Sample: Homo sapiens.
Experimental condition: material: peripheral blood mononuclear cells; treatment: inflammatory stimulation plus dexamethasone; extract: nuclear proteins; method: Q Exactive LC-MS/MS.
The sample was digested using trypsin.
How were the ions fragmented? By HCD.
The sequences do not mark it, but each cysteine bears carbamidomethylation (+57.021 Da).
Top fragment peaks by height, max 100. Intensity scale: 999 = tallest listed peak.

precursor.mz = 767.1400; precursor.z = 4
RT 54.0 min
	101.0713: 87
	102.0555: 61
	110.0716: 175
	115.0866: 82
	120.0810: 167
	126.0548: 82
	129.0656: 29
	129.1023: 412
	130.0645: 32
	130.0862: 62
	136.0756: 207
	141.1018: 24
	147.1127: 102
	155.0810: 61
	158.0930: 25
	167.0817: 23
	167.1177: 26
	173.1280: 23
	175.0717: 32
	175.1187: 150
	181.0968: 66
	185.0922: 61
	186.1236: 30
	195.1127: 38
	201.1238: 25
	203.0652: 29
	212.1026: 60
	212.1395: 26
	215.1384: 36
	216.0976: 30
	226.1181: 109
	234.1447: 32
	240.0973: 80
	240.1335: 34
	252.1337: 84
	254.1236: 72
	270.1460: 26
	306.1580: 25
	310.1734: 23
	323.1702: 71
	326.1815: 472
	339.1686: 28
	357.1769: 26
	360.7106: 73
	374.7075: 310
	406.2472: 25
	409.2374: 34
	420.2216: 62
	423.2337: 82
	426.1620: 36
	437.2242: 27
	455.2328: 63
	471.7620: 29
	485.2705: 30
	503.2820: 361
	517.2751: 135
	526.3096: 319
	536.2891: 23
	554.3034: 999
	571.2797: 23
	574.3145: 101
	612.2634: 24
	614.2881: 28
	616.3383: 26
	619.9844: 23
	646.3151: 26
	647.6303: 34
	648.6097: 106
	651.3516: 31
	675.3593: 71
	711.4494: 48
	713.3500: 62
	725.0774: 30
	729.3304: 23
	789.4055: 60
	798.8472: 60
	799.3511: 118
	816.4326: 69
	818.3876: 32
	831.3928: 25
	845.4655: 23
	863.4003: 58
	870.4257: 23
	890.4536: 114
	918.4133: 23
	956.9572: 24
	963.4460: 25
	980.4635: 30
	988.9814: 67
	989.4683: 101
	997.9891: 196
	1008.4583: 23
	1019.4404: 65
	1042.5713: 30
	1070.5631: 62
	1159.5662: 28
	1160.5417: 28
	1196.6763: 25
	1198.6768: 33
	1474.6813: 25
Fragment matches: y1 +K 147.1127, y2 +S 234.1447, y5 +PTA 503.2820, y6 +A 574.3145, y7 +T 675.3593, y8 +N 789.4055, y9 +T 890.4536, y21++ 997.9891, b4 455.2328, b5 +V 554.3034, b6 +P 651.3516, b6++ 326.1815, b7++ +P 374.7075, b8 +P 845.4655, b8++ 423.2337, b9++ +P 471.7620, b10 +Q 1070.5631, y1-H2O 129.1023, y1-NH3 130.0862, y5-H2O 485.2705, y21-H2O++ 988.9814, y21-NH3++ 989.4683, b2-NH3 254.1236, b4-H2O 437.2242, b5-H2O 536.2891, a5 526.3096, a10 1042.5713, int(AG) 129.0656, int(PG) 155.0810, int(PS-H2O) 167.0817, int(PP-CO) 167.1177, int(SL-CO) 173.1280, int(SS) 175.0717, int(PS) 185.0922, int(PP) 195.1127, int(SL) 201.1238, int(DS) 203.0652, int(LT) 215.1384, int(TN) 216.0976, int(PQ) 226.1181, int(PPG) 252.1337, int(TAP) 270.1460, int(PPQ) 323.1702, int(PTAS) 357.1769, int(PPPQ) 420.2216, int(PPPPQ) 517.2751, Imm-Q 101.0713, Imm-H 110.0716
Ranked matches:
1. NRPSVPPPPQPPGVHSAGDSSLTNTAPTASK isolated at M+1: very likely, 85%
2. none of these: long shot, 15%
Modifications: none
Molecular formula: C131H210N40O45
Explained intensity: 68%
Cleavages seen: 14 of 30
From protein: Rho GTPase-activating protein 17 (ARHGAP17, Q68EM7)
Protein positions: 805-835